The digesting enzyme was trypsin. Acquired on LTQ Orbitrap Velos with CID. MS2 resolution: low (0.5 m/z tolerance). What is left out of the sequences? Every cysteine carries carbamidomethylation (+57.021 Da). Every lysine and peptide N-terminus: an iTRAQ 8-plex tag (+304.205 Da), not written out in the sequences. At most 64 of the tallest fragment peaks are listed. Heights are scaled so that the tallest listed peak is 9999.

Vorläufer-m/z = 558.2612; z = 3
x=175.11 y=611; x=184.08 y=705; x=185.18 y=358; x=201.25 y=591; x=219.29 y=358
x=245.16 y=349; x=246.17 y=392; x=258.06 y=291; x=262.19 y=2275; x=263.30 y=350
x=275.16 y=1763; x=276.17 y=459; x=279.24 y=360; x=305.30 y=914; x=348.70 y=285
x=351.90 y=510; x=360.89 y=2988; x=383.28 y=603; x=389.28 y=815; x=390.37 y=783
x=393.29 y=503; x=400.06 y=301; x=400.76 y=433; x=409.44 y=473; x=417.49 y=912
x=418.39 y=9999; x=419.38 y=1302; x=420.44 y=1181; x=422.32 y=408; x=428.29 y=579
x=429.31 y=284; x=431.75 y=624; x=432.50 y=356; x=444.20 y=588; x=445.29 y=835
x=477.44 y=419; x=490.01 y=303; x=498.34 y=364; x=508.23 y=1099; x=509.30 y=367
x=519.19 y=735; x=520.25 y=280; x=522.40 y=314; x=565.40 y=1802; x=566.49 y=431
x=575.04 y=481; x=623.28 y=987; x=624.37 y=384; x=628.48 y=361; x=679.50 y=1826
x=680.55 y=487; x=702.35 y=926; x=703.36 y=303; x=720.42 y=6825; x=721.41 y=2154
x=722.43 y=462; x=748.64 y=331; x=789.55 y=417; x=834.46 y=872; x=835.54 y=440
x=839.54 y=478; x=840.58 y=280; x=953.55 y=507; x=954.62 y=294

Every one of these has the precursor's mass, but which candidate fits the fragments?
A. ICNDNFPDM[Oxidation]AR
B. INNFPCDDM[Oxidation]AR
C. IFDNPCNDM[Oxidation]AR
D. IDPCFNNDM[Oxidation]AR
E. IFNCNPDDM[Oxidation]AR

(E)
The matched b and y ions number 6 for A, 7 for B, 8 for C, 7 for D and 15 for E.

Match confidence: high, 99%
Fragment annotation: b1 (418.39), y6 (720.42), y6++ (360.89), y6 isotope (721.41), b3 (679.50), b2 (565.40), b1 isotope (419.38), y4 (508.23), y5 (623.28), y6-H2O (702.35), y7++ (417.49), y7 (834.46), y1 (175.11), b5 (953.55), y3 (393.29), b3 isotope (680.55), b4 (839.54), y7 isotope (835.54), b2 isotope (566.49), y2 (246.17), y5 isotope (624.37), y4 isotope (509.30), y10++ (628.48), b5 isotope (954.62), b4 isotope (840.58)